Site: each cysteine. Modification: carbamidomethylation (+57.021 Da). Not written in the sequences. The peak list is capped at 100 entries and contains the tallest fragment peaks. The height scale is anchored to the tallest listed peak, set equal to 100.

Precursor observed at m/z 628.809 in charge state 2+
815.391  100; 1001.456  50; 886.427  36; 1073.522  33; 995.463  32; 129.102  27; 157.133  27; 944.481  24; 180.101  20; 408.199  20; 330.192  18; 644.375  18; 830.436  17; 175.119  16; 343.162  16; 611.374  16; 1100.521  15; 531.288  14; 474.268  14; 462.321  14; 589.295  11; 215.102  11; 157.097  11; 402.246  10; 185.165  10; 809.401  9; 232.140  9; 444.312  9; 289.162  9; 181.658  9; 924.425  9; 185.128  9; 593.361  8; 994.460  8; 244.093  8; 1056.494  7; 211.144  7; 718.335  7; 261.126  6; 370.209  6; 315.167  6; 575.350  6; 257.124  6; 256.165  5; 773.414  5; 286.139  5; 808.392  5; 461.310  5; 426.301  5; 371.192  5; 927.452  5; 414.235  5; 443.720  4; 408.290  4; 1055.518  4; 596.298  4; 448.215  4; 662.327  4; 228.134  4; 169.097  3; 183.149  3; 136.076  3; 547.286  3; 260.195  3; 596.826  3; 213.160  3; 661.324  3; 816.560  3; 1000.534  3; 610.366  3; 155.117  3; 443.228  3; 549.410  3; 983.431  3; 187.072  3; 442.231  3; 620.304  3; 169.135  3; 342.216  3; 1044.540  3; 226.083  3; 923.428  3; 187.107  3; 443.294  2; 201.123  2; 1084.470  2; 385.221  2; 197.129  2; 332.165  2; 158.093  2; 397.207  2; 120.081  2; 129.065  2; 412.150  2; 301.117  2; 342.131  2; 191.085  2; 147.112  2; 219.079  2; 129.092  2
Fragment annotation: 175.119 [y1] | 474.268 [y4] | 589.295 [y5] | 718.335 [y6] | 815.391 [y7] | 408.199 [y7²⁺] | 886.427 [y8] | 443.720 [y8²⁺] | 1001.456 [y9] | 1100.521 [y10] | 157.097 [b2] | 256.165 [b3] | 371.192 [b4] | 442.231 [b5] | 158.093 [y1-NH3] | 385.221 [y3-H2O] | 129.102 [a2] | 414.235 [a5] | 620.304 [parent-NH3²⁺] | 286.139 [internal-VDA] | 342.131 [internal-PED]
Plausible peptides:
  GVVDAPEDALDR (confidence 99%)
Formula: C52H85N15O21
Bonds covered: 8 of 11
Source protein: DNA polymerase III subunit gamma/tau (dnaX, P9WNT9)
Likely also present: AIENGEIEIGGR (2+), giving 185.128 [b2] | 232.140 [y2] | 289.162 [y3] | 402.246 [y4] | 531.288 [y5] | 644.375 [y6] | 773.414 [y7] | 830.436 [y8] | 944.481 [y9] | 1073.522 [y10]

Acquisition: The material is from Mycobacterium tuberculosis H37Rv. The peptides come from proteins digested with trypsin. Spectra from Orbitrap Eclipse.